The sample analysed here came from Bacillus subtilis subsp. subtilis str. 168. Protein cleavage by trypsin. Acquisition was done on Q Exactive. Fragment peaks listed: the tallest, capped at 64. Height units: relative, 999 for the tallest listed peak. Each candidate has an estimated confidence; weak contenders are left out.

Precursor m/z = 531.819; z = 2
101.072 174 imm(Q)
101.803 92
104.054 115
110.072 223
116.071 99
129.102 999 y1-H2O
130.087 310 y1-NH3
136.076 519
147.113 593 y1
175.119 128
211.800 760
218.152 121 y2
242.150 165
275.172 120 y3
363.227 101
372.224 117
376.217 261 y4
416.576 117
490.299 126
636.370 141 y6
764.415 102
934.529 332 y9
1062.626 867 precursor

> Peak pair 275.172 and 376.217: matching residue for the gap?
Spacing 101.045 -> threonine (T), residue mass 101.048.

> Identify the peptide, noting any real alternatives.
KGIQFITGAK
Est. probability: 99%
Also possible: n/a

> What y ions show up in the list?
y1, y2, y3, y4, y6 and y9.

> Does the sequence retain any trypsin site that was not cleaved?
1; cleavage was missed after K1.

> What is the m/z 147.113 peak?
The annotation at m/z 147.113 is y1, which stands for the last residue (K), charge 1+.

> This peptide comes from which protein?
Dihydrolipoyl dehydrogenase (bfmBC, P54533), residues 235 to 244.